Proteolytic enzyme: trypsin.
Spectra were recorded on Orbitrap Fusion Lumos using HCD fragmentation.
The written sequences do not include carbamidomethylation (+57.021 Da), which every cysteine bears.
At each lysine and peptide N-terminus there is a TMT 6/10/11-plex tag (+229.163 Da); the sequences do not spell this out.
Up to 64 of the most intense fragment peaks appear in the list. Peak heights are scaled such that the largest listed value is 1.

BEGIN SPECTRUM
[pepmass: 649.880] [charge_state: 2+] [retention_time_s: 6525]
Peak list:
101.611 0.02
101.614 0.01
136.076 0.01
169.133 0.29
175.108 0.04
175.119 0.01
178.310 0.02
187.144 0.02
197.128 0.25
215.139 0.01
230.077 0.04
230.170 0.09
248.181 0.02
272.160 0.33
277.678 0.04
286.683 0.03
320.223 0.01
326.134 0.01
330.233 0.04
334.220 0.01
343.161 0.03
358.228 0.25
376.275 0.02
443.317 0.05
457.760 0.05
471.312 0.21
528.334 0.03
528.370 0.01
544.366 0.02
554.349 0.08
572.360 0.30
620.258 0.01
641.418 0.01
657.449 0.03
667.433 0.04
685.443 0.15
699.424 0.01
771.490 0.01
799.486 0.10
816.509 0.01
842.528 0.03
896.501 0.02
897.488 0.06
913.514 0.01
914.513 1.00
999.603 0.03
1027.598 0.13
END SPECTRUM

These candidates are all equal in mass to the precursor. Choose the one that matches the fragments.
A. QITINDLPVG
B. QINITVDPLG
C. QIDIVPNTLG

A; QITINDLPVG.

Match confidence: fairly high
Other candidates: QITLNDLPVG, very low
What each peak is (best match): {"internal-PV-CO": 169.133, "y2": 175.108, "internal-IT-CO": 187.144, "internal-PV": 197.128, "internal-IT": 215.139, "internal-ND": 230.077, "intact tag": 230.170, "y3": 272.160, "a1": 330.233, "internal-IND": 343.161, "b1": 358.228, "a2": 443.317, "b2": 471.312, "a3": 544.366, "b3-H2O": 554.349, "b3": 572.360, "a4": 657.449, "b4-H2O": 667.433, "b4": 685.443, "a5": 771.490, "b5": 799.486, "b6-H2O": 896.501, "b6-NH3": 897.488, "b6": 914.513, "a7": 999.603, "b7": 1027.598}